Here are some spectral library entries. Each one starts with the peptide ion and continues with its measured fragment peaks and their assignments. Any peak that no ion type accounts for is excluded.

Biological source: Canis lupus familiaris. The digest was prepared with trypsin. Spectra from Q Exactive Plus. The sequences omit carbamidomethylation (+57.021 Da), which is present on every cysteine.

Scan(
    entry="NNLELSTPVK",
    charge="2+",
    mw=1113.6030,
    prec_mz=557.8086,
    mz=np.array([84.081, 86.097, 87.056, 102.055, 147.113, 169.133, 189.087, 197.129, 199.108, 200.139, 201.100, 201.123, 215.139, 228.135, 229.093, 243.133, 246.181, 314.179, 342.176, 343.234, 444.281, 454.192, 531.315, 644.398, 773.441, 886.525]),
    i=np.array([17.5, 81.3, 42.0, 13.5, 46.8, 21.6, 6.4, 26.0, 4.0, 13.5, 12.7, 19.3, 11.8, 8.6, 89.7, 12.5, 9.9, 2.6, 23.8, 100.0, 18.2, 6.4, 27.7, 37.8, 43.4, 22.6]),
    ann=["K-NH3 immonium", "L/I immonium", "a1", "E immonium", "y1", "int PV-CO", "int ST", "int PV", "int TP", "int NL-CO", "a2", "int LS", "int LE-CO", "int NL", "b2", "int LE", "y2", "a3", "b3", "y3", "y4", "b4-NH3", "y5", "y6", "y7", "y8"]
)
Assignment confidence: very strong, 99%